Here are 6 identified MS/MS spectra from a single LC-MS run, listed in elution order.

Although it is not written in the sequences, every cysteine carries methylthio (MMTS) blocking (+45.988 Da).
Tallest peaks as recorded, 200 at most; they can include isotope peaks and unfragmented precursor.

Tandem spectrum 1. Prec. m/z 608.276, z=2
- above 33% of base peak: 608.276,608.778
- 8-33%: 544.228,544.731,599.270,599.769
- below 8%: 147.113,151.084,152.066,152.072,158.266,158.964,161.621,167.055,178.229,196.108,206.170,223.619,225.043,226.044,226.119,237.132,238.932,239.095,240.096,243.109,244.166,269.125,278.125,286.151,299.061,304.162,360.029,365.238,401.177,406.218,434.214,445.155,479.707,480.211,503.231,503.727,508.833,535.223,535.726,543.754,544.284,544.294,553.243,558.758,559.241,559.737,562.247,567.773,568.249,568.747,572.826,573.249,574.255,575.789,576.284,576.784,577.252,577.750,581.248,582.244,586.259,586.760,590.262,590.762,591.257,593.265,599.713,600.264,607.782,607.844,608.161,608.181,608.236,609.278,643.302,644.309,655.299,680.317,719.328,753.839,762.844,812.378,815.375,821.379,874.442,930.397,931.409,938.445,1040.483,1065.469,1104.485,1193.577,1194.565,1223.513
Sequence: ERDLESTSEK + a sodium ion in place of a proton (+21.982 Da) (site open)
Assignment confidence: very likely, 90%
Matched peaks: 147.113 -> y1 | 269.125 -> b2-NH3 | 278.125 -> y5-H2O^2+ | 286.151 -> b2 | 401.177 -> b3 | 535.223 -> b9^2+ | 535.726 -> b9^2+ isotope | 543.754 -> y9^2+ | 573.249 -> y5 | 574.255 -> y5 isotope | 599.270 -> p-H2O^2+ | 599.769 -> p-H2O^2+ isotope | 608.276 -> p^2+ | 608.778 -> p^2+ isotope | 609.278 -> p^2+ 2nd isotope | 643.302 -> b5 | 644.309 -> b5 isotope | 815.375 -> y7 | 930.397 -> y8 | 931.409 -> y8 isotope

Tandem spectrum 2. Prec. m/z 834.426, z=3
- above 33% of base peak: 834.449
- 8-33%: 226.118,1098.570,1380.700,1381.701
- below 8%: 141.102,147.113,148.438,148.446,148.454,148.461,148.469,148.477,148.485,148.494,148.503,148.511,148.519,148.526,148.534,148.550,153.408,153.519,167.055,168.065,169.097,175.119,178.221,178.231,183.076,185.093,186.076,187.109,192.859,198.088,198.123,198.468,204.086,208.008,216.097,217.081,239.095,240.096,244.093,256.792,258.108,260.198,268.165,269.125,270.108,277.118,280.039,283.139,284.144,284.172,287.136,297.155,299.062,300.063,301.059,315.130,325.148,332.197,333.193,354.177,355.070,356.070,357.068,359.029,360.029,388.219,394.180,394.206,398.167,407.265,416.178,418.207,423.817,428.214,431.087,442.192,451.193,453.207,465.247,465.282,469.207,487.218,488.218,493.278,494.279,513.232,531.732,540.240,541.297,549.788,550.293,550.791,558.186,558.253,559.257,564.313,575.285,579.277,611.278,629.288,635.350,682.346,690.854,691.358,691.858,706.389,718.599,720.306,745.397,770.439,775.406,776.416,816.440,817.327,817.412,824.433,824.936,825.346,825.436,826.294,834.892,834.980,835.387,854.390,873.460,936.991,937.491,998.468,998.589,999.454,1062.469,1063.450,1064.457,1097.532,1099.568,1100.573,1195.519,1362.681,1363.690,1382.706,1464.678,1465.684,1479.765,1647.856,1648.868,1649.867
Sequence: ASQQ[+0.9840]AAAPQPAVPGQPQQGSFVAHK
Assignment confidence: very likely, 95%
Modified residues: deamidation on Q4
Share of listed intensity explained: 39%
Order not fixed by the main ion series: A1-Q3, P8-Q9, P10-A11, P13-Q15, P16-Q17, G19-A23
Matched peaks: 147.113 -> y1 | 268.165 -> int. PAV | 269.125 -> b3-H2O | 270.108 -> b3-NH3 | 283.139 -> int. PGQ | 284.144 -> int. PGQ isotope | 284.172 -> y2 | 287.136 -> b3 | 297.155 -> int. APQ | 354.177 -> int. QPQ | 394.206 -> int. APQP | 398.167 -> b4-H2O | 416.178 -> b4 | 469.207 -> b5-H2O | 487.218 -> b5 | 488.218 -> b5 isotope | 493.278 -> int. PQPAV | 494.279 -> int. PQPAV isotope | 540.240 -> b6-H2O | 549.788 -> y10^2+ | 550.293 -> y10^2+ isotope | 550.791 -> y10^2+ 2nd isotope | 558.253 -> b6 | 559.257 -> b6 isotope | 611.278 -> b7-H2O | 629.288 -> b7 | 682.346 -> y13-NH3^2+ | 690.854 -> y13^2+ | 691.358 -> y13^2+ isotope | 691.858 -> y13^2+ 2nd isotope | 745.397 -> y7 | 824.433 -> y16^2+ | 824.936 -> y16^2+ isotope | 825.436 -> y16^2+ 2nd isotope | 854.390 -> b9 | 873.460 -> y8 | 936.991 -> y18^2+ | 937.491 -> y18^2+ isotope | 1098.570 -> y10 | 1099.568 -> y10 isotope | 1100.573 -> y10 2nd isotope | 1362.681 -> y13-H2O | 1363.690 -> y13-NH3 | 1380.700 -> y13 | 1381.701 -> y13 isotope | 1382.706 -> y13 2nd isotope | 1479.765 -> y14 | 1647.856 -> y16 | 1648.868 -> y16 isotope | 1649.867 -> y16 2nd isotope

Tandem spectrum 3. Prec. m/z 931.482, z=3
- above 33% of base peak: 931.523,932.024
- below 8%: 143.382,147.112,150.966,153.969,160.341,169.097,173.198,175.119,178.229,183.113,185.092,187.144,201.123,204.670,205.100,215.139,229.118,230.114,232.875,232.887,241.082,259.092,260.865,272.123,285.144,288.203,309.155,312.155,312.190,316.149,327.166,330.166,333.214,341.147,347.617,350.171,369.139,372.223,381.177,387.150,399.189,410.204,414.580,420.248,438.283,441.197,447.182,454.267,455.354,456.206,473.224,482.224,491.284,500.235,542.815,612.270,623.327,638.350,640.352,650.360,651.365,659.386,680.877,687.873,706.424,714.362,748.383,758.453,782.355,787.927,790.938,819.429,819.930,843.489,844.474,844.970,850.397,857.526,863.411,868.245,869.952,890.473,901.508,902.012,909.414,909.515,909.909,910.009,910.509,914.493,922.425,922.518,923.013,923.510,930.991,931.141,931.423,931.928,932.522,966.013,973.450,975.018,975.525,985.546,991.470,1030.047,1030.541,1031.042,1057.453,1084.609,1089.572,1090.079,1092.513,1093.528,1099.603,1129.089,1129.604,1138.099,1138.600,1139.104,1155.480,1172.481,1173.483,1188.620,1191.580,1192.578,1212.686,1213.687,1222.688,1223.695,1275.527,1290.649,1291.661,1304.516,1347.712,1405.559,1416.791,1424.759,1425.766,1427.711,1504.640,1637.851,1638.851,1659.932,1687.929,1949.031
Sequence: LDSTTPTQPLTPLHVVTQN[+0.9840]GAEASSVK
Assignment confidence: near certain, 99%
Modified residues: deamidation on N19
Share of listed intensity explained: 15%
Order not fixed by the main ion series: L1-D2, T7-Q8, P9-L10, P12-L13, G20-E22, S25-V26
Matched peaks: 147.112 -> y1 | 201.123 -> a2 | 229.118 -> b2 | 272.123 -> int. AEA | 309.155 -> int. PTQ-H2O | 312.190 -> int. PLT | 316.149 -> b3 | 327.166 -> int. PTQ | 333.214 -> y3 | 399.189 -> b4-H2O | 420.248 -> y4 | 491.284 -> y5 | 500.235 -> b5-H2O | 638.350 -> int. PTQPLT | 659.386 -> int. PLTPLH | 714.362 -> y14^2+ | 748.383 -> y8 | 819.429 -> y16^2+ | 819.930 -> y16^2+ isotope | 863.411 -> y9 | 869.952 -> y17^2+ | 966.013 -> y19-H2O^2+ | 973.450 -> y10-H2O | 975.018 -> y19^2+ | 975.525 -> y19^2+ isotope | 991.470 -> y10 | 1030.047 -> y20-H2O^2+ | 1030.541 -> y20-NH3^2+ | 1031.042 -> y20-NH3^2+ isotope | 1089.572 -> y21^2+ | 1090.079 -> y21^2+ isotope | 1092.513 -> y11 | 1129.089 -> y22-H2O^2+ | 1138.099 -> y22^2+ | 1138.600 -> y22^2+ isotope | 1139.104 -> y22^2+ 2nd isotope | 1188.620 -> y23^2+ | 1191.580 -> y12 | 1192.578 -> y12 isotope | 1290.649 -> y13 | 1291.661 -> y13 isotope | 1347.712 -> b13-H2O | 1427.711 -> y14 | 1637.851 -> y16 | 1638.851 -> y16 isotope | 1949.031 -> y19

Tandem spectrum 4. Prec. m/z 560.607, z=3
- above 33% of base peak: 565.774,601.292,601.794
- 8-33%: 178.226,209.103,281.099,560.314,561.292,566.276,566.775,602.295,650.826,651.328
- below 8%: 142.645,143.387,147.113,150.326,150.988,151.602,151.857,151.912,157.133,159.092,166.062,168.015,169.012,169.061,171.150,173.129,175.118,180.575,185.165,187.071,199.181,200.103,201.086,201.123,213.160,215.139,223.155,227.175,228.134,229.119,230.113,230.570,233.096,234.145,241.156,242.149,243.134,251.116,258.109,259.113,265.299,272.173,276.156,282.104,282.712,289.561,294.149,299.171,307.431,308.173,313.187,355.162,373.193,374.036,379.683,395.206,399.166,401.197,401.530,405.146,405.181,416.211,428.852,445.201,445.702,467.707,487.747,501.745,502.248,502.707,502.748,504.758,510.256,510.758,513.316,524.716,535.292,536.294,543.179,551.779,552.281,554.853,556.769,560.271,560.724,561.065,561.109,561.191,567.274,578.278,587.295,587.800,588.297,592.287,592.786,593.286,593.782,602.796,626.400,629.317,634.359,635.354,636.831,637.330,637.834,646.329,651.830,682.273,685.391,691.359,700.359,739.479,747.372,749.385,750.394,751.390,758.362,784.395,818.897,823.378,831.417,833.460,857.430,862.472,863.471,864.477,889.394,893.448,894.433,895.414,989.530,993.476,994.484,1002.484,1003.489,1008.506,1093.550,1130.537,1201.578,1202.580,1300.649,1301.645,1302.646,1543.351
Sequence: AHVSPHEMLQAVVLC
Assignment confidence: near certain, 99%
Modified residues: only the fixed ones
Share of listed intensity explained: 67%
Order not fixed by the main ion series: A1-H2, P5-H6
Matched peaks: 168.015 -> y1 | 185.165 -> int. VL-CO | 200.103 -> int. QA | 209.103 -> b2 | 213.160 -> int. VL | 242.149 -> int. LQ | 281.099 -> y2 | 282.104 -> y2 isotope | 299.171 -> int. QAV | 308.173 -> b3 | 313.187 -> int. LQA | 373.193 -> int. MLQ | 379.683 -> b7^2+ | 395.206 -> b4 | 445.201 -> b8^2+ | 445.702 -> b8^2+ isotope | 501.745 -> b9^2+ | 502.248 -> b9^2+ isotope | 502.748 -> b9^2+ 2nd isotope | 556.769 -> b10-H2O^2+ | 565.774 -> b10^2+ | 566.276 -> b10^2+ isotope | 566.775 -> b10^2+ 2nd isotope | 567.274 -> b10^2+ 3rd isotope | 592.287 -> b11-H2O^2+ | 592.786 -> b11-NH3^2+ | 593.286 -> b11-NH3^2+ isotope | 601.292 -> b11^2+ | 601.794 -> b11^2+ isotope | 602.295 -> b11^2+ 2nd isotope | 602.796 -> b11^2+ 3rd isotope | 629.317 -> b6 | 650.826 -> b12^2+ | 651.328 -> b12^2+ isotope | 651.830 -> b12^2+ 2nd isotope | 691.359 -> b13-H2O^2+ | 700.359 -> b13^2+ | 758.362 -> b7 | 889.394 -> b8 | 1002.484 -> b9 | 1003.489 -> b9 isotope | 1130.537 -> b10 | 1201.578 -> b11 | 1202.580 -> b11 isotope | 1300.649 -> b12 | 1301.645 -> b12 isotope | 1302.646 -> b12 2nd isotope

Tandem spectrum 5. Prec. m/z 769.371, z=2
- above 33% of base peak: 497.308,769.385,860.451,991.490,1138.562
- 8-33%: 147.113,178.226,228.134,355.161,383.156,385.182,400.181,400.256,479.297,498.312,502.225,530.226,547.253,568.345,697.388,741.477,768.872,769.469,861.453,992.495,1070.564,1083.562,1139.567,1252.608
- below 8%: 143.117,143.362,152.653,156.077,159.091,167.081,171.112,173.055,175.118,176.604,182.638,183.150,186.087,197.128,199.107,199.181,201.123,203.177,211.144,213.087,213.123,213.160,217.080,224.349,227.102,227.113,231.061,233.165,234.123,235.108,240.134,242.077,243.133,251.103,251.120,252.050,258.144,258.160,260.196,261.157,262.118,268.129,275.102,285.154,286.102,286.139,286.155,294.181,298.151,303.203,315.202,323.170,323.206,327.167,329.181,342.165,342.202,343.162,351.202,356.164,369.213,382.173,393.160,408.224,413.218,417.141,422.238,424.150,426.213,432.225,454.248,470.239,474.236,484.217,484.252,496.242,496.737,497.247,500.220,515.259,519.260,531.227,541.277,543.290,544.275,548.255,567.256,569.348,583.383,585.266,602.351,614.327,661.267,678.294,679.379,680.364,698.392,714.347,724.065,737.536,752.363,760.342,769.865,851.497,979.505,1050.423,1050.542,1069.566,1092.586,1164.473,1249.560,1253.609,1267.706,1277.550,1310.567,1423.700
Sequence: N[+0.9840]GLNFMYEAPPGVK
Assignment confidence: very likely, 90%
Modified residues: deamidation on N1
Share of listed intensity explained: 57%
Order not fixed by the main ion series: N1-G2, G12-V13
Matched peaks: 143.117 -> int. GL-CO | 147.113 -> y1 | 171.112 -> int. GL | 173.055 -> b2 | 228.134 -> int. LN | 234.123 -> int. NF-CO | 258.144 -> a3 | 262.118 -> int. NF | 268.129 -> b3-H2O | 285.154 -> int. GLN | 286.139 -> b3 | 303.203 -> y3 | 323.170 -> int. APPG | 351.202 -> int. PPGV | 382.173 -> b4-H2O | 383.156 -> b4-NH3 | 393.160 -> int. NFM | 400.181 -> b4 | 400.256 -> y4 | 432.225 -> int. GLNF | 497.308 -> y5 | 498.312 -> y5 isotope | 519.260 -> a5 | 530.226 -> b5-NH3 | 531.227 -> b5-NH3 isotope | 547.253 -> b5 | 548.255 -> b5 isotope | 568.345 -> y6 | 569.348 -> y6 isotope | 661.267 -> b6-NH3 | 678.294 -> b6 | 679.379 -> y7-H2O | 680.364 -> y7-NH3 | 697.388 -> y7 | 698.392 -> y7 isotope | 860.451 -> y8 | 861.453 -> y8 isotope | 991.490 -> y9 | 992.495 -> y9 isotope | 1138.562 -> y10 | 1139.567 -> y10 isotope | 1252.608 -> y11 | 1253.609 -> y11 isotope

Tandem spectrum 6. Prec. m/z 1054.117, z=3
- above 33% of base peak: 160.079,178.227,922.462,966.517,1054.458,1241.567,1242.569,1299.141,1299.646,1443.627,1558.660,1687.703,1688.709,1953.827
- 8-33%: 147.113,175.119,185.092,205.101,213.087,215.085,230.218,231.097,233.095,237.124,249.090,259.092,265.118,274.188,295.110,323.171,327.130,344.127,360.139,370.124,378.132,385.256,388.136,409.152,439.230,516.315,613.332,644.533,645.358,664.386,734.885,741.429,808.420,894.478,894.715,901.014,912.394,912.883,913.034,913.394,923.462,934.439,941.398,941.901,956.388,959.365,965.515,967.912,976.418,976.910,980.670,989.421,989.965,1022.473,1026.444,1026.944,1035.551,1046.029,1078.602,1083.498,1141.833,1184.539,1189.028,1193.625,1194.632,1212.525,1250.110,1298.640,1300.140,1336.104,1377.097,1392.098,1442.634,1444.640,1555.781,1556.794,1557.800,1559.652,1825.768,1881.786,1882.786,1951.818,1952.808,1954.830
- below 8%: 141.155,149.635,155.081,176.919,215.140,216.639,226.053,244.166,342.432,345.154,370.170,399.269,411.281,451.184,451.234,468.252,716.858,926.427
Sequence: M[+15.9949]TEEEVEMLVAGHEDSN[+0.9840]GCINYEELVR at M+1
Assignment confidence: very likely, 90%
Modified residues: oxidation on M1 and deamidation on N17
Share of listed intensity explained: 40%
Order not fixed by the main ion series: M1-T2, E4-L9, S16-N17, E24-L25
Matched peaks: 175.119 -> y1 | 185.092 -> b2-CH4SO | 249.090 -> b2 | 274.188 -> y2 | 360.139 -> int. TEE | 370.124 -> int. EEE-H2O | 378.132 -> b3 | 388.136 -> int. EEE | 516.315 -> y4 | 645.358 -> y5 | 808.420 -> y6 | 912.883 -> y15^2+ | 922.462 -> y7 | 923.462 -> y7 isotope | 941.398 -> y16^2+ | 941.901 -> y16^2+ isotope | 967.912 -> y17-H2O^2+ | 976.910 -> y17^2+ | 1026.444 -> y18^2+ | 1026.944 -> y18^2+ isotope | 1035.551 -> y8 | 1184.539 -> y9 | 1241.567 -> y10 | 1242.569 -> y10 isotope | 1443.627 -> y12 | 1444.640 -> y12 isotope | 1558.660 -> y13 | 1559.652 -> y13 isotope | 1687.703 -> y14 | 1688.709 -> y14 isotope | 1881.786 -> y16 | 1882.786 -> y16 isotope | 1952.808 -> y17 | 1953.827 -> y17 isotope | 1954.830 -> y17 2nd isotope

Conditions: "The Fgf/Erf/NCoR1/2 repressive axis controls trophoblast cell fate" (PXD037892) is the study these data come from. The specimen is from Mus musculus. Sample conditions: strain: TSGFP trophoblast stem cell line; material: trophoblast stem cells; genotype: Tbl1x-3xFlag overexpression; treatment: PD0325901; dose: 3 µM; extract: anti-FLAG co-immunoprecipitation of nuclear extract, on-bead digest; method: Orbitrap Fusion Lumos. Peptides were generated by digestion with trypsin. Dissociation method: HCD.